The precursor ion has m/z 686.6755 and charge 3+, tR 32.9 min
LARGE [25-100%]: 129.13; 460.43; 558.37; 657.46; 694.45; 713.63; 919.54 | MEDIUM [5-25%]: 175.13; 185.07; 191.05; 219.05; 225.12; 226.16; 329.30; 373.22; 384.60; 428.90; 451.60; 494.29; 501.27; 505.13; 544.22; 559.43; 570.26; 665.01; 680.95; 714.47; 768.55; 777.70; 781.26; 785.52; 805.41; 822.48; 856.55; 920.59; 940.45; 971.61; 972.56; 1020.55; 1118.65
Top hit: DCGNDKPPLFDAQVGKPTR
Reliability: 0.99
Mods: none
Chemical formula: C88H140N26O29S
Backbone bonds with an ion: 13 of 18
From protein: Protein Shroom2 (Shroom2, A2ALU4)
Residues: 625-643
Species: Mus musculus
Precursor neutral mass: 2057.005 Da
Residues whose order the peaks leave open: D1-C2, G3-D5, P8-L9, P17-T18
Fragment matches:
m/z 713.63: y13^2
m/z 558.37: y5
m/z 657.46: y6
m/z 373.22: y3
m/z 501.27: y4
m/z 428.90: y8^2
m/z 680.95: precursor-18^3
m/z 665.01: y12^2
m/z 559.43: y5 iso1
m/z 940.45: b9
m/z 785.52: y7
m/z 856.55: y8
m/z 219.05: b2
m/z 777.70: y14^2
m/z 544.22: b10^2
m/z 505.13: b5
m/z 971.61: y9
m/z 191.05: a2
m/z 329.30: y6^2
m/z 175.13: y1
m/z 1118.65: y10

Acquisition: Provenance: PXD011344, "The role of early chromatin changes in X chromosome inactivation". Sampled organism(s): Mus musculus. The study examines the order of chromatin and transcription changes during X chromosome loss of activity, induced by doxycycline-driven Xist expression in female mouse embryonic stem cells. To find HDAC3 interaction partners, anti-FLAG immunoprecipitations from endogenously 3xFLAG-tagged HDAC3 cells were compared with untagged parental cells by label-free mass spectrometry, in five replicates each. Recorded for this sample: strain: TX1072 female embryonic stem cell line or derived clone; material: embryonic stem cell nuclear extract; extract: anti-FLAG immunoprecipitation, on-bead digest. Protease: trypsin. Instrument: Orbitrap Fusion, HCD. Expect fragment mass errors of up to 0.5 m/z.